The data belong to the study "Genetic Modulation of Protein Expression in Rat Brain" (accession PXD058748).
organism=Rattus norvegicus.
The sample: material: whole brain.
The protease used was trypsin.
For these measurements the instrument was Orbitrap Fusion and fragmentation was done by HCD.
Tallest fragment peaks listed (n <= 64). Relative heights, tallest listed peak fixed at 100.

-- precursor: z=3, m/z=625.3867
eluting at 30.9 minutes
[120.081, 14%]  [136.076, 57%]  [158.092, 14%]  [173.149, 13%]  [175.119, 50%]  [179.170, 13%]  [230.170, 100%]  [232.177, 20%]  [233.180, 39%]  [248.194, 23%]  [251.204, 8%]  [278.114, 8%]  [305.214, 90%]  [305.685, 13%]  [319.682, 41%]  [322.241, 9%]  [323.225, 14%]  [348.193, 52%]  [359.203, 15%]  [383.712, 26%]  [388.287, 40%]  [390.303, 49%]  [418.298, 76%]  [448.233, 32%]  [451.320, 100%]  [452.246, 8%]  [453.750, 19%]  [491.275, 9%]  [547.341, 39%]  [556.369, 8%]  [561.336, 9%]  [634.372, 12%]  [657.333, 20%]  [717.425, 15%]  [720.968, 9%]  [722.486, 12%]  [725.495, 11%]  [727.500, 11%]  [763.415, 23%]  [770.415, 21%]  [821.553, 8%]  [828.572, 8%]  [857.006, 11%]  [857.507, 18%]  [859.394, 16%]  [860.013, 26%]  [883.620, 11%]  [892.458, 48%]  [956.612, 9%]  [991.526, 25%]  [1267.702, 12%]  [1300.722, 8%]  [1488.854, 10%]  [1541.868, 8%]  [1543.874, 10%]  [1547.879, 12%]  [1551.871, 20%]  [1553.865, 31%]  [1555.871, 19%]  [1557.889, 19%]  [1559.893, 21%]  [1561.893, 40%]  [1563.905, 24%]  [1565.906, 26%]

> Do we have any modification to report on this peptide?
Reportable modification: yes; a TMTpro tag on the N-terminus, a TMTpro tag on K7 and a TMTpro tag on K8.

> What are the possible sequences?
[TMTpro]-IESEEVK[TMTpro]K[TMTpro]
Estimated probability: 99%
Alternative assignments: n/a

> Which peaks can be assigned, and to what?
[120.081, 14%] [unassigned]  [136.076, 57%] [unassigned]  [158.092, 14%] [unassigned]  [173.149, 13%] [unassigned]  [175.119, 50%] [unassigned]  [179.170, 13%] [unassigned]  [230.170, 100%] [unassigned]  [232.177, 20%] [unassigned]  [233.180, 39%] [unassigned]  [248.194, 23%] [unassigned]  [251.204, 8%] [unassigned]  [278.114, 8%] [unassigned]  [305.214, 90%] [intact tag]  [305.685, 13%] [unassigned]  [319.682, 41%] [unassigned]  [322.241, 9%] [unassigned]  [323.225, 14%] [unassigned]  [348.193, 52%] [unassigned]  [359.203, 15%] [unassigned]  [383.712, 26%] [unassigned]  [388.287, 40%] [unassigned]  [390.303, 49%] [a1]  [418.298, 76%] [b1]  [448.233, 32%] [unassigned]  [451.320, 100%] [y1]  [452.246, 8%] [unassigned]  [453.750, 19%] [unassigned]  [491.275, 9%] [unassigned]  [547.341, 39%] [b2]  [556.369, 8%] [y4^2]  [561.336, 9%] [unassigned]  [634.372, 12%] [b3]  [657.333, 20%] [unassigned]  [717.425, 15%] [unassigned]  [720.968, 9%] [unassigned]  [722.486, 12%] [unassigned]  [725.495, 11%] [unassigned]  [727.500, 11%] [unassigned]  [763.415, 23%] [b4]  [770.415, 21%] [unassigned]  [821.553, 8%] [unassigned]  [828.572, 8%] [unassigned]  [857.006, 11%] [unassigned]  [857.507, 18%] [unassigned]  [859.394, 16%] [unassigned]  [860.013, 26%] [unassigned]  [883.620, 11%] [y2]  [892.458, 48%] [b5]  [956.612, 9%] [unassigned]  [991.526, 25%] [b6]  [1267.702, 12%] [unassigned]  [1300.722, 8%] [unassigned]  [1488.854, 10%] [unassigned]  [1541.868, 8%] [unassigned]  [1543.874, 10%] [unassigned]  [1547.879, 12%] [unassigned]  [1551.871, 20%] [unassigned]  [1553.865, 31%] [unassigned]  [1555.871, 19%] [unassigned]  [1557.889, 19%] [unassigned]  [1559.893, 21%] [unassigned]  [1561.893, 40%] [unassigned]  [1563.905, 24%] [unassigned]  [1565.906, 26%] [unassigned]

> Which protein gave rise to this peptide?
SLIT-ROBO Rho GTPase-activating protein 1 (Srgap1, F1M287), residues 371 to 378.

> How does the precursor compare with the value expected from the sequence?
Using the theoretical m/z of 625.3853, one obtains an error of +2.2 ppm.